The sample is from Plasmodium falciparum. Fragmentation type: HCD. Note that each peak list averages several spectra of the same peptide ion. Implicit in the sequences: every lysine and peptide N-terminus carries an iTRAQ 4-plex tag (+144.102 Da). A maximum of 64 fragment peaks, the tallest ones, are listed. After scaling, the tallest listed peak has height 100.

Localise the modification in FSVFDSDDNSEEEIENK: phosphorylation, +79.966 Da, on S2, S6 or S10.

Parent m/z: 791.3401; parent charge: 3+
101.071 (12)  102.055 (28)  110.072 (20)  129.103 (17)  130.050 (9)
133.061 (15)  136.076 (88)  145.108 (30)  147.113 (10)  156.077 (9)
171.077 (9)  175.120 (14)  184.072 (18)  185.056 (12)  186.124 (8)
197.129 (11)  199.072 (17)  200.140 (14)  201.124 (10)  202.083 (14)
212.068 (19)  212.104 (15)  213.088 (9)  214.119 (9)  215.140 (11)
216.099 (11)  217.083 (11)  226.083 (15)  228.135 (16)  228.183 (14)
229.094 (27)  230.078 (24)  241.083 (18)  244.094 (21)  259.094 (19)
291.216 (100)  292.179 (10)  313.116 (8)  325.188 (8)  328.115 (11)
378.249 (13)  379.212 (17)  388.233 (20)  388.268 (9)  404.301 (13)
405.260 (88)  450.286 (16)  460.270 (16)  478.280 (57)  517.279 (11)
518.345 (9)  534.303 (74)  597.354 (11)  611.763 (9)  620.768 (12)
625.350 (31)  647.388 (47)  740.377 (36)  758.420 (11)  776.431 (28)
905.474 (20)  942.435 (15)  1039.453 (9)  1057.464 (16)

There is a fit between b7 at 942.435 and b8 at 1057.464 and S10, and none between b7 at 942.435 and b8 at 1057.464 and S6. S10 accounts for b3 at 478.280, b4 at 625.350 and b5 at 740.377, which S2 cannot do. Result: site S10, FSVFDSDDNS[Phospho]EEEIENK.

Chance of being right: 98%
Peak assignments: 102.055: imm. E, 145.108: cleaved tag, 202.083: int DN-CO, 216.099: int EN-CO, 226.083: int EN-H2O, 230.078: int DN, 241.083: int EE-H2O, 244.094: int EN, 259.094: int EE, 291.216: y1, 292.179: b1, 379.212: b2, 388.233: y2-NH3, 405.260: y2, 450.286: a3, 460.270: b3-H2O, 478.280: b3, 517.279: y3-NH3, 534.303: y3, 597.354: a4, 625.350: b4, 647.388: y4, 740.377: b5, 758.420: y5-H2O, 776.431: y5, 905.474: y6, 942.435: b7, 1039.453: b8-H2O, 1057.464: b8